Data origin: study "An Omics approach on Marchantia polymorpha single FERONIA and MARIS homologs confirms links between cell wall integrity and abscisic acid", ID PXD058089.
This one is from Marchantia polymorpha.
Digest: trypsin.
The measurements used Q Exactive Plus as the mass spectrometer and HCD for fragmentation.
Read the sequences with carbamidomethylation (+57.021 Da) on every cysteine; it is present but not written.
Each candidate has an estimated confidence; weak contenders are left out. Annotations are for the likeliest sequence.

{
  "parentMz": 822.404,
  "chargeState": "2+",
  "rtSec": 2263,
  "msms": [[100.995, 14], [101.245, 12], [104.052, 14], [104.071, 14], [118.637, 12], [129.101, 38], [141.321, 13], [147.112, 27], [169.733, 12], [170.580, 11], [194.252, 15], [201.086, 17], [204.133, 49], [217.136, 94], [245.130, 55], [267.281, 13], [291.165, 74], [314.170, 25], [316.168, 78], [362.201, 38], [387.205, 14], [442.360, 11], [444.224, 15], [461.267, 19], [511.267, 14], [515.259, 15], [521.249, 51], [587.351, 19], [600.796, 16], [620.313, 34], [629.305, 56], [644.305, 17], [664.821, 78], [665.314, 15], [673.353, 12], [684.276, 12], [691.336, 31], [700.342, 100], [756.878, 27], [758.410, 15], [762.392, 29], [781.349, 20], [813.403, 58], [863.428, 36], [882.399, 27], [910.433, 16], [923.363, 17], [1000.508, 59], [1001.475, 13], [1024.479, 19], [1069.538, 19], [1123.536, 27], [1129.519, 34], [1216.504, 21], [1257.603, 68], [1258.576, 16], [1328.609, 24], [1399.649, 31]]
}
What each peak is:
700.342: y(15)(2+)
217.136: a(2)
664.821: y(14)(2+)
316.168: b(3)
291.165: y(3)
1257.603: y(13)
1000.508: y(10)
813.403: precursor-H2O(2+)
629.305: y(13)(2+)
245.130: b(2)
521.249: y(5)
204.133: y(2)
129.101: y(1)-H2O
863.428: y(9)
1129.519: y(11)
620.313: y(6)
691.336: y(15)-H2O(2+)
1399.649: y(15)
762.392: y(8)
147.112: y(1)
756.878: y(16)(2+)
882.399: b(9)
1123.536: b(12)
1328.609: y(14)
781.349: b(8)
1024.479: b(11)
644.305: b(7)
201.086: internal-AE
600.796: y(12)(2+)
444.224: b(5)
515.259: b(6)
104.052: imm M
387.205: b(4)
673.353: y(7)-H2O
Peptide: MLAAGAEHTAAVTESGK - 99%
Theoretical neutral mass: 1642.7985 Da | Intensity explained: 78% | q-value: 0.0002 | Order not shown by the fragments: T13-E14